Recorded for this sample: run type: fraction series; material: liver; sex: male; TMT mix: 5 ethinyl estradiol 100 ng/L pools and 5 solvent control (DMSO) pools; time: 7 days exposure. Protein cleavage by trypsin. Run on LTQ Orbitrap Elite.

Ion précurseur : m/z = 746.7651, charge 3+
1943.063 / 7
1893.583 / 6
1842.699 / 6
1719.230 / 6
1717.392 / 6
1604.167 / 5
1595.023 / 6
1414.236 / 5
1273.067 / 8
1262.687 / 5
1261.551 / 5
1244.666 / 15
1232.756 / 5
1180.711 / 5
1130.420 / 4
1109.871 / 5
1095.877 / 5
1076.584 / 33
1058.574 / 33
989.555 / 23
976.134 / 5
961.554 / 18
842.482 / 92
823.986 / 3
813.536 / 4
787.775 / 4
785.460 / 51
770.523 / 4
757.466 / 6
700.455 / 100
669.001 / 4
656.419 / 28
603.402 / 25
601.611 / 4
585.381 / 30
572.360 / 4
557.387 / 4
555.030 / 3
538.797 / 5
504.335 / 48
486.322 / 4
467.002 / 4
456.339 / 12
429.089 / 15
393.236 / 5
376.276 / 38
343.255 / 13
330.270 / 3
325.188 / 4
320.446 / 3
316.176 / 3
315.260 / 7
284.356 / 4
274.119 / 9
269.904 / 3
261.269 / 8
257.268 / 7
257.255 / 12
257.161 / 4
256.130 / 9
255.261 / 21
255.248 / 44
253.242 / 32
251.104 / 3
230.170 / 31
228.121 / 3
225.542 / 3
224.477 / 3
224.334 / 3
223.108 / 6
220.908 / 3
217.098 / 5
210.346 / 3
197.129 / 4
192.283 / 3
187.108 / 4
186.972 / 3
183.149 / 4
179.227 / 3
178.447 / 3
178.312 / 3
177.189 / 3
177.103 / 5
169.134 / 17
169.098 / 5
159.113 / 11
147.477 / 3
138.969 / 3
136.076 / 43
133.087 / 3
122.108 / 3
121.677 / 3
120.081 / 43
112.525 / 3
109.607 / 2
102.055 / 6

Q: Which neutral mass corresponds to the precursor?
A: In daltons, 2237.273, from (m/z − 1.00728) × 3.

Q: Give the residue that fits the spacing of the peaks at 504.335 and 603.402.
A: The match is valine (V): gap 99.067, residue mass 99.068.

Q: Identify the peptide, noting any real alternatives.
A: (+229.16)-ILEAEGFSVSYLPVQK(+229.16) (confidence 99%)

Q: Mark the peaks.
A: 376.276 y_1, 504.335 y_2, 603.402 y_3, 700.455 y_4, 813.536 y_5, 343.255 b_1, 456.339 b_2, 585.381 b_3, 656.419 b_4, 785.460 b_5, 842.482 b_6, 989.555 b_7, 1076.584 b_8, 1262.687 b_10, 486.322 y_2-H2O, 1058.574 b_8-H2O, 1244.666 b_10-H2O, 315.260 a_1, 557.387 a_3, 757.466 a_5, 961.554 a_7, 159.113 internal-SV-CO, 169.098 internal-SV-H2O, 169.134 internal-PV-CO, 187.108 internal-SV, 197.129 internal-PV, 223.108 internal-SY-CO, 251.104 internal-SY, 325.188 internal-PVQ, 102.055 imm E, 120.081 imm F, 136.076 imm Y, 230.170 tag ion